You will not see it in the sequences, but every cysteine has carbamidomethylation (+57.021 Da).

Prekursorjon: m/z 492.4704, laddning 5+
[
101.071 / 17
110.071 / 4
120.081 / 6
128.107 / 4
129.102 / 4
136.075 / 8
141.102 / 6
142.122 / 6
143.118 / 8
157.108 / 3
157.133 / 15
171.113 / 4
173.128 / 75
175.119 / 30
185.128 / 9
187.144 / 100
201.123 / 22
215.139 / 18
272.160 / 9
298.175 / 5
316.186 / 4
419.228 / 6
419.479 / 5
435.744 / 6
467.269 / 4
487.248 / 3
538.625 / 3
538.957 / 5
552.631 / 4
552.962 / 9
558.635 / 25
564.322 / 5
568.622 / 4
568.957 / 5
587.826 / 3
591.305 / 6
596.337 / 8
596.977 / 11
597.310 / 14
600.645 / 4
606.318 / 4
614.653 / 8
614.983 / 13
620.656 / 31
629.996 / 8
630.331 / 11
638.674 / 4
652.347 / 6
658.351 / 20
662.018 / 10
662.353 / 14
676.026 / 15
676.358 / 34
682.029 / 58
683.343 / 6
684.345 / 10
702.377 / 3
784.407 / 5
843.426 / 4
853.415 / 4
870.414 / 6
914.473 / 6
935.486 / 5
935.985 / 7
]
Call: TITVALADGGRPDNTGRGYVLRR
How sure: fairly high, 90%
Mods: none; Molecular formula: C104H176N36O33; Calculated monoisotopic mass: 2457.3201 Da; Precursor mass error: -1.8 ppm; Explained intensity: 62%; Backbone bonds with an ion: 10 of 22; Organism: Homo sapiens; Measured neutral mass: 2457.316 Da; Stretches of unproven order: T1-I2, G9-R11, P12-D13, N14-R22
Labelled peaks:
- a2, 187.144
- int. TV-CO, 173.128
- y19+++, 682.029
- y17+++, 620.656
- y1, 175.119
- y15+++, 558.635
- int. TV, 201.123
- y18+++, 658.351
- b2, 215.139
- int. AL-CO, 157.133
- y16+++ isotope, 597.310
- y16+++, 596.977
- int. TVA, 272.160
- int. AL, 185.128
- imm(Y), 136.075
- int. VA-CO, 143.118
- y10++, 596.337
- b3-H2O, 298.175
- b3, 316.186
- int. VA, 171.113
- y12++, 702.377
- y1-H2O, 157.108
- y10-NH3++, 587.826

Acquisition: Source organism: Homo sapiens. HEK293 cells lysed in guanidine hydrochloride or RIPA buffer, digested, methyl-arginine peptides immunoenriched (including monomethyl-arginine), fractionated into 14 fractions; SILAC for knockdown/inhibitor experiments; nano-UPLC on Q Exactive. Experimental condition: strain: HEK293; material: cells; extract: total proteome; method: SILAC labelling; fraction: 05. The proteins had been digested by trypsin. The technique used to fragment the peptides was HCD.